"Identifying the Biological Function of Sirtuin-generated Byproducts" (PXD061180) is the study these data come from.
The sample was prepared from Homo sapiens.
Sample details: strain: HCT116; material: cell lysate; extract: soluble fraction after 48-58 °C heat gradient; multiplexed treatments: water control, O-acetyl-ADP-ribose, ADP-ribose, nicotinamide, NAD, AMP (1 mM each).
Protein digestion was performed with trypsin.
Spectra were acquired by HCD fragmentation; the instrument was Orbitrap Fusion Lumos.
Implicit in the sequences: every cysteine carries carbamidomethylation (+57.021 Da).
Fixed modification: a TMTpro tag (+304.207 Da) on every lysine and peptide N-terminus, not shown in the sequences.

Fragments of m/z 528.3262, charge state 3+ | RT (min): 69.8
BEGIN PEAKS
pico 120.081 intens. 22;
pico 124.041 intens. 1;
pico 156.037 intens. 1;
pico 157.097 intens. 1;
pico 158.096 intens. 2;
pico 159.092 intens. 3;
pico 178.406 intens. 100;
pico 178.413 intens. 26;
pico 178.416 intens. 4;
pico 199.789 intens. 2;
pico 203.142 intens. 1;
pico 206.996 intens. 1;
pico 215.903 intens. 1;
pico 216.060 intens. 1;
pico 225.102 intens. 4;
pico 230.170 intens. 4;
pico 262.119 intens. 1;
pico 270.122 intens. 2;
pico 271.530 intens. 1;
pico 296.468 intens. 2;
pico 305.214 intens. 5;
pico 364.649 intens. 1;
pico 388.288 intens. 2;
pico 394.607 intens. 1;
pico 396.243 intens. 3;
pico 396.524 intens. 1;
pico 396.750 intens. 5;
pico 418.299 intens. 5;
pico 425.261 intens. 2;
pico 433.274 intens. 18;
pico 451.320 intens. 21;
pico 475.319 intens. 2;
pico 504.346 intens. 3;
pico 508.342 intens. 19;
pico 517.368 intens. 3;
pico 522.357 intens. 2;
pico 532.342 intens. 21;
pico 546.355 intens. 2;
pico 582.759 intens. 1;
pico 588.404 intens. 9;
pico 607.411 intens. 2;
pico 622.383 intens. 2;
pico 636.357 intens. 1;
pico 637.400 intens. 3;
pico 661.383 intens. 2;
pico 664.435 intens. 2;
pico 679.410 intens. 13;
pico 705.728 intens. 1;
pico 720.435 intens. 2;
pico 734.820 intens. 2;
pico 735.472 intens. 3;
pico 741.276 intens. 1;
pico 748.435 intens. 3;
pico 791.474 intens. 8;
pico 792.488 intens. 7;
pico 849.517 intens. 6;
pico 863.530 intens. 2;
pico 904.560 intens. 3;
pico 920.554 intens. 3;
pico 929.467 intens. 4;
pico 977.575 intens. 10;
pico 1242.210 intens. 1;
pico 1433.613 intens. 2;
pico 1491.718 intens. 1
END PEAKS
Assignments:
120.081,Imm-F
451.320,y1
532.342,b2
433.274,b1
679.410,b3
791.474,y4
792.488,b4
305.214,whole tag
159.092,Imm-W
904.560,y5
396.243,y4^2+
637.400,y2
504.346,a2
863.530,b5
720.435,y3
Matches: {"QVFLAT[Dehydrated]WK": 0.90}
Mods: dehydration on T6 | Error: +2.5 ppm | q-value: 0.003 | From protein: AP-2 complex subunit beta (AP2B1, P63010) | Protein's organism: Homo sapiens